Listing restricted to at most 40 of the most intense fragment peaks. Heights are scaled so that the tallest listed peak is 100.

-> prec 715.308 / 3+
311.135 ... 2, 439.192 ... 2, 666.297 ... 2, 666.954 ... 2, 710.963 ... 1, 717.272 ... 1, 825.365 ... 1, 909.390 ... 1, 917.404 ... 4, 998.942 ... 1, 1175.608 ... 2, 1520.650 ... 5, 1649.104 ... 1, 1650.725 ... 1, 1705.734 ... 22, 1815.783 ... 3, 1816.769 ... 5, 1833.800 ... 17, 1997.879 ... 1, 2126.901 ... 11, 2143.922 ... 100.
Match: FYQGQDDDDEDKETAVIR
Match confidence: 85%
Modified residues: none; Elemental formula: C90H134N24O37; Theoretical neutral mass: 2142.9342 Da; Explained intensity: 88%; Cleavages seen: 5 of 17; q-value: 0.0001; Source protein: Mannose-1-phosphate guanyltransferase (PDIGIT_LOCUS3410, A0A9W4U8L5); Location: 309-326; Species: Periconia digitata; Measured neutral mass: 2142.902 Da; Order taken from the database: G4-Q5, D9-R18
Annotation:
b2: 311.135
b3: 439.192
y16 2+: 917.404
y17 2+: 998.942
y10: 1175.608
y13: 1520.650
y15: 1705.734
y16-H2O: 1815.783
y16-NH3: 1816.769
y16: 1833.800
parent: 2143.922

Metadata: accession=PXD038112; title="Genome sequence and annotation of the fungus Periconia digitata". Organism of origin: Periconia digitata. Recorded for this sample: strain: Y3 (CNCM I-4278); material: mycelium. Protease for the digest: trypsin. Mass spectrometer used: timsTOF Pro.